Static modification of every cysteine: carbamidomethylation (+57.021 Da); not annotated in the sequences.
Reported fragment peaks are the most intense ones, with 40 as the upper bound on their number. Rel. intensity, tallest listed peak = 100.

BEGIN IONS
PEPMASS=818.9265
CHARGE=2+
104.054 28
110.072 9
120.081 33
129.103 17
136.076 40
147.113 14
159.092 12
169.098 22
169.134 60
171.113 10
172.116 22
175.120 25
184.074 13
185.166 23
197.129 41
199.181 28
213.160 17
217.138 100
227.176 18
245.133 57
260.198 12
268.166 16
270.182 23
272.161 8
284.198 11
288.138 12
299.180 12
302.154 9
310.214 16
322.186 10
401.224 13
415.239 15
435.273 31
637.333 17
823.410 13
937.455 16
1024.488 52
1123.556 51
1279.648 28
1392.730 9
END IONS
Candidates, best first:
* MLLGVVSNWSDIFR (secure, 99%)
PTMs: none | Formula: C75H117N19O20S | Bond coverage: 11 of 13 | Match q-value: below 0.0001 | Source protein: S-adenosyl-L-methionine-dependent methyltransferase (NCU04909, Q7S3V8) | Organism: Neurospora crassa | Measured neutral mass: 1635.838 Da
Peak identities: y1 = 175.120, y2 = 322.186, y3 = 435.273, y5 = 637.333, y6 = 823.410, y7 = 937.455, y8 = 1024.488, y9 = 1123.556, y11 = 1279.648, y12 = 1392.730, b2 = 245.133, b4 = 415.239, a2 = 217.138, int. LG = 171.113, int. LL-28 = 199.181, int. LL = 227.176, int. LGV = 270.182, int. LLG = 284.198, imm. M = 104.054, imm. F = 120.081, imm. W = 159.092

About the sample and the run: Derived from Neurospora crassa. Experimental condition: strain: FGSC 2489; genotype: wild type; medium: Vogel's salts, pre-grown on 2% sucrose; treatment: D-xylose; dose: 2 mM; time: 2 minute. The proteins had been digested by trypsin. The instrument was Q Exactive.